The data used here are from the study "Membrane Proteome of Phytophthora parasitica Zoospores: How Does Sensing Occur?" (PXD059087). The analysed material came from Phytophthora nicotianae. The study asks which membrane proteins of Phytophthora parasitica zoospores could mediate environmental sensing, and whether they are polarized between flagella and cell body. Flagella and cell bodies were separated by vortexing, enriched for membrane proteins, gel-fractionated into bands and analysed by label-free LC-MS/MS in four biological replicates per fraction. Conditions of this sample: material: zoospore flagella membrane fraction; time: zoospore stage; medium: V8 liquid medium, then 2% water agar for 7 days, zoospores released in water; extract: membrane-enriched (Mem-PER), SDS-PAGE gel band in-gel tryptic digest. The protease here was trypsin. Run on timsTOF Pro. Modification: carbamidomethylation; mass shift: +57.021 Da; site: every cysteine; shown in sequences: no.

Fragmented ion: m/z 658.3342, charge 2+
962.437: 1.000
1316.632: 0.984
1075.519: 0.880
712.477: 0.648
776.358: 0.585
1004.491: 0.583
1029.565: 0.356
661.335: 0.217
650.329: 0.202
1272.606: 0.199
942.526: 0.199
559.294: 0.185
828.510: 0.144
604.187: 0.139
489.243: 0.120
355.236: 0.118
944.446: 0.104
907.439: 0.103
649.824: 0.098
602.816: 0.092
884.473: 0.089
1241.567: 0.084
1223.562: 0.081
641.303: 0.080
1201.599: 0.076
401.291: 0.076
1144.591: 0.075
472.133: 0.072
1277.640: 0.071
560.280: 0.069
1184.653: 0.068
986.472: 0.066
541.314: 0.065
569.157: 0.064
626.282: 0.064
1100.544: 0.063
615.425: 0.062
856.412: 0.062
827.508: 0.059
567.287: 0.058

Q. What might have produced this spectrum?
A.
1) NGDSDDPTLLIR [0.99]

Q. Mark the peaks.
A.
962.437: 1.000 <?>
1316.632: 0.984 <?>
1075.519: 0.880 <?>
712.477: 0.648 <y6>
776.358: 0.585 <?>
1004.491: 0.583 <?>
1029.565: 0.356 <y9>
661.335: 0.217 <?>
650.329: 0.202 <?>
1272.606: 0.199 <?>
942.526: 0.199 <y8>
559.294: 0.185 <?>
828.510: 0.144 <?>
604.187: 0.139 <b6>
489.243: 0.120 <?>
355.236: 0.118 <?>
944.446: 0.104 <?>
907.439: 0.103 <?>
649.824: 0.098 <parent-NH3++>
602.816: 0.092 <?>
884.473: 0.089 <?>
1241.567: 0.084 <?>
1223.562: 0.081 <?>
641.303: 0.080 <?>
1201.599: 0.076 <y11>
401.291: 0.076 <y3>
1144.591: 0.075 <y10>
472.133: 0.072 <b5-NH3>
1277.640: 0.071 <?>
560.280: 0.069 <?>
1184.653: 0.068 <?>
986.472: 0.066 <?>
541.314: 0.065 <?>
569.157: 0.064 <?>
626.282: 0.064 <?>
1100.544: 0.063 <?>
615.425: 0.062 <y5>
856.412: 0.062 <?>
827.508: 0.059 <y7>
567.287: 0.058 <?>
Another precursor seems to contribute: LQIWDTAGQER [z=2] - 355.236 is b3; 489.243 is y4; 541.314 is b4; 560.280 is y5; 661.335 is y6; 776.358 is y7; 962.437 is y8; 1075.519 is y9